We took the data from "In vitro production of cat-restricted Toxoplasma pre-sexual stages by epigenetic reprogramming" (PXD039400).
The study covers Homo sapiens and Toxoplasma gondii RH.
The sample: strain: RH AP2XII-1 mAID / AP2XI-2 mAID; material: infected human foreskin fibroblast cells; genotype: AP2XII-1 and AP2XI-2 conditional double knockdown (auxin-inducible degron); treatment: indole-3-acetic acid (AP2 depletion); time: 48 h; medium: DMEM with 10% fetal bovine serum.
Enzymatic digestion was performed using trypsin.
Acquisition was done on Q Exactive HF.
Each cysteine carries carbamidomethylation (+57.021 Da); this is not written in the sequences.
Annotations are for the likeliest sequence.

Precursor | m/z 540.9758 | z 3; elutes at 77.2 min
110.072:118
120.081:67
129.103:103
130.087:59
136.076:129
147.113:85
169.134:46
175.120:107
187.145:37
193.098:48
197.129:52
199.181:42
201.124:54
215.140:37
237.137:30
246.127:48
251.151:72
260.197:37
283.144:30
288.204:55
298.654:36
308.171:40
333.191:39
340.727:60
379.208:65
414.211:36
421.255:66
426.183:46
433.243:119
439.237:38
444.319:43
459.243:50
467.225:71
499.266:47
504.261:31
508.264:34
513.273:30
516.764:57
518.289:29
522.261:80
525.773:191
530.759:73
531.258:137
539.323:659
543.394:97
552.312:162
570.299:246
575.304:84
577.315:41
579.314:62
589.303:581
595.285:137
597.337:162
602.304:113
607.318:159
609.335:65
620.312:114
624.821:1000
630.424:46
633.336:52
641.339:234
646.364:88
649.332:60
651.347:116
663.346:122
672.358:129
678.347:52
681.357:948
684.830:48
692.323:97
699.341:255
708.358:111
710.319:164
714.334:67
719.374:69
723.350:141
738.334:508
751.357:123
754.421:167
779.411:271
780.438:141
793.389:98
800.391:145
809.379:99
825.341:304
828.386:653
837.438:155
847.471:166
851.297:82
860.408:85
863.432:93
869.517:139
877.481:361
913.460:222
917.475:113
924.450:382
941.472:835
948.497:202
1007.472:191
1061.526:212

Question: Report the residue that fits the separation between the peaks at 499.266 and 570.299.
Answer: The separation is 71.033, consistent with alanine (A) at residue mass 71.037.

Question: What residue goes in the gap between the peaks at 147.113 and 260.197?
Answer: Here the gap is 113.084, a match for leucine or isoleucine (L/I) with its residue mass of 113.084.

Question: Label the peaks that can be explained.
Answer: {"147.11": "y1 +K", "260.20": "y2 +L", "187.15": "y3++ +I", "444.32": "y4 +A", "340.73": "y6++ +HV", "499.27": "b4", "570.30": "b5 +A", "699.34": "b6 +E", "828.39": "b7 +E", "941.47": "b8 +L", "589.30": "b10++ +HV", "624.82": "b11++ +A", "681.36": "b12++ +I", "129.10": "y1-H2O", "130.09": "y1-NH3", "924.45": "b8-NH3", "530.76": "b9-H2O++", "531.26": "b9-NH3++", "672.36": "b12-H2O++", "800.39": "a7", "308.17": "internal-HVA", "421.26": "internal-LHVA", "110.07": "imm(H)"}

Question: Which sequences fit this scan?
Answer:
#1 VRDQAEELHVAILK (0.99)

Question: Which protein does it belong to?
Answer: DEAD/DEAH box helicase domain-containing protein (TGVEG_285660, V5B493, Toxoplasma gondii), residues 1495 to 1508; it is shared, with other genes numbering 1.

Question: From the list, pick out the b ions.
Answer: b4, b5, b6, b7, b8, b10, b11 and b12.

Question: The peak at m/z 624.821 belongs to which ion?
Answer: m/z 624.821 is assigned as b11++, that is, the first 11 residues (VRDQAEELHVA), charge 2+.

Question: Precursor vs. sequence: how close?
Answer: The deviation from the calculated m/z of 540.9738 is +3.7 ppm.